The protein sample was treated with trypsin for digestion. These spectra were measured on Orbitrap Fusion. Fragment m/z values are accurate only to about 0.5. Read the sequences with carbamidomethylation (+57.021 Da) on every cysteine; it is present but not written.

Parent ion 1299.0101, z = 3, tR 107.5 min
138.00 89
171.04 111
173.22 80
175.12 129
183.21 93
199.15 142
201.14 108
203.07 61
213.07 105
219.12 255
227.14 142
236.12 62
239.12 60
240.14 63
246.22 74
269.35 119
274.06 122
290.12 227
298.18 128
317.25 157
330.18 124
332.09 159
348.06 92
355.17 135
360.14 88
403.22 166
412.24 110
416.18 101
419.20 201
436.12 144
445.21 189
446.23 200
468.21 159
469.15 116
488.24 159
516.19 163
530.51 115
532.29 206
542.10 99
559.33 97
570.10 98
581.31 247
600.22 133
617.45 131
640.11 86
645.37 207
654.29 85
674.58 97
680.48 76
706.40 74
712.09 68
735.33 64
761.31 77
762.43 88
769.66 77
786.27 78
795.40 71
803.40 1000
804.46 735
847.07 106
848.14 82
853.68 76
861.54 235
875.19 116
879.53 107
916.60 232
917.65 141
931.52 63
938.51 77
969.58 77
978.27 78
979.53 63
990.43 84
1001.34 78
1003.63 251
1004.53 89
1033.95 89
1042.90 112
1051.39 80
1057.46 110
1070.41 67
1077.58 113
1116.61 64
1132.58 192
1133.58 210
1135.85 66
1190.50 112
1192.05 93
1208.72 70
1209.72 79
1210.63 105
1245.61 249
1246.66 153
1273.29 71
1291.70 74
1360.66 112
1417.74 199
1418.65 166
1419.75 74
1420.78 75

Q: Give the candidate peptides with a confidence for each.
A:
#1 ILAM(+15.99)AEPDAAGVRPDVVITEVGGTVGDIESLPFLEAAR, very strong, 99%

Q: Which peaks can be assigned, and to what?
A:
175.12 → y1+
199.15 → a2+
227.14 → b2+
246.22 → y2+
298.18 → b3+
317.25 → y3+
445.21 → b4+
446.23 → y4+
488.24 → a5+
516.19 → b5+
559.33 → y5+
645.37 → b6+
706.40 → y6+
762.43 → b15++
803.40 → y7+
861.54 → b17++
916.60 → y8+
917.65 → y8+ M+1
1003.63 → y9+
1004.53 → y9+ M+1
1132.58 → y10+
1245.61 → y11+
1246.66 → y11+ M+1
1360.66 → y12+
1417.74 → y13+
1418.65 → y13+ M+1